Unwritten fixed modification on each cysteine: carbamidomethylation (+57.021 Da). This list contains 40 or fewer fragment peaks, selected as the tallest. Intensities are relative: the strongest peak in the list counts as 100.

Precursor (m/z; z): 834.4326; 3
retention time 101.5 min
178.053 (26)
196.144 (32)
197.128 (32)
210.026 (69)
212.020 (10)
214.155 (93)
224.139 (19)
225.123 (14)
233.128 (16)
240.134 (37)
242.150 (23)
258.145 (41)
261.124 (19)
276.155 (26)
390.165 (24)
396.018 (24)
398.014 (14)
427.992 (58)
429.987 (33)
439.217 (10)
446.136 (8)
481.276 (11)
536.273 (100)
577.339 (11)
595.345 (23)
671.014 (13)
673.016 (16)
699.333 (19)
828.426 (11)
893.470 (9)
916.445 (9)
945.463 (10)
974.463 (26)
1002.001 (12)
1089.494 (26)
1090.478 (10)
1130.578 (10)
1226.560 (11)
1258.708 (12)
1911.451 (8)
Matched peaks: y2 +EK at 276.155; y3 +Y at 439.217; y4 +P at 536.273; y5 +Y at 699.333; y7 +FQ at 974.463; y8 +D at 1089.494; y9 +H at 1226.560; y15++ at 945.463; y16++ +L at 1002.001; y18++ +EK at 1130.578; b2 +QI at 242.150; y2-H2O at 258.145; b2-H2O at 224.139; b2-NH3 at 225.123; b4-H2O at 481.276; b5-NH3 at 595.345; b11-NH3 at 1258.708; b15-NH3++ at 893.470; a2 at 214.155; prec-H2O+++ at 828.426; int(YP-CO) at 233.128; int(YP) at 261.124; int(PYE) at 390.165
Interpretation: QIEKLPRPEALHDFQYPYEK - 0.99
Modifications: none
Error: +0.4 ppm
Bond coverage: 10 of 19
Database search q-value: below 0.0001
Taxon: Leishmania tarentolae
Observed mass: 2500.276 Da
Stretches of unproven order: Q1-I2, E3-K4, P6-L11, F14-Q15, E19-K20

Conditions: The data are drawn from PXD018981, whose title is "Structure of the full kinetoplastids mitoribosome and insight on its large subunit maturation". Organisms in this study: Leishmania tarentolae and Trypanosoma cruzi cruzi. The enzyme used for digestion was trypsin. Instrument: Q Exactive.